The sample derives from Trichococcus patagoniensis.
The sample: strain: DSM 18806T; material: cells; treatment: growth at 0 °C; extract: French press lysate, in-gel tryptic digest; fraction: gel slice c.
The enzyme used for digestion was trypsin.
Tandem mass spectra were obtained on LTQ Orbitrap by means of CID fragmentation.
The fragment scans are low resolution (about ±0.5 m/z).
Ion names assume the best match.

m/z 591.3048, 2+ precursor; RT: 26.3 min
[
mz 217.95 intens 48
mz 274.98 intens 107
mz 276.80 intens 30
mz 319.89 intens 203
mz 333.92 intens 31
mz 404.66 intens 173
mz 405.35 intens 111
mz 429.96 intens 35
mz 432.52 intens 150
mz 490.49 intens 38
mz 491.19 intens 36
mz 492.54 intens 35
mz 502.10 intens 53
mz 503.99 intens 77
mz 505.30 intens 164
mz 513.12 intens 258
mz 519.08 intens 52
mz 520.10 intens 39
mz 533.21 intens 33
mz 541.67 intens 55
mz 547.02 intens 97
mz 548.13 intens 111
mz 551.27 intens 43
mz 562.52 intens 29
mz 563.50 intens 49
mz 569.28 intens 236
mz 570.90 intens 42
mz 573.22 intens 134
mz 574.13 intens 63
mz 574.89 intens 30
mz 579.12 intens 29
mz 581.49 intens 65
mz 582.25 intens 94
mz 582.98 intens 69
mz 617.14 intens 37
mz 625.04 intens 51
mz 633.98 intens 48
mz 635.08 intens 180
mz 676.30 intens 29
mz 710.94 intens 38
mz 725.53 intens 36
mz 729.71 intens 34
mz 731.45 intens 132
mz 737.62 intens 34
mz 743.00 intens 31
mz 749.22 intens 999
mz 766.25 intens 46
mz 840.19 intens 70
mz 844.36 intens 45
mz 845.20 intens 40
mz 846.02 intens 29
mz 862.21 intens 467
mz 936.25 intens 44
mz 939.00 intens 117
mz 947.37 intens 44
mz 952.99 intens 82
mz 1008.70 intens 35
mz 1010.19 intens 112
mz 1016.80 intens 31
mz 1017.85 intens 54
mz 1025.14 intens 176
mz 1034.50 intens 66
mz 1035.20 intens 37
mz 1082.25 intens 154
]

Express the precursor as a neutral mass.
Take the m/z, subtract 1.00728, multiply what remains by 2, and you get 1180.595 Da.

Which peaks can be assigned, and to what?
217.95 (y2) | 319.89 (b3) | 491.19 (y4) | 513.12 (y9^2) | 519.08 (a5) | 547.02 (b5) | 548.13 (y5) | 582.25 (prec-H2O^2) | 633.98 (b6) | 635.08 (y6) | 749.22 (y7) | 844.36 (y8-H2O) | 862.21 (y8) | 936.25 (a9) | 1025.14 (y9) | 1035.20 (b10) | 1082.25 (y10)

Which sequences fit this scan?
VGYINSGSWAK
Reliability: 99%
Alternatives: none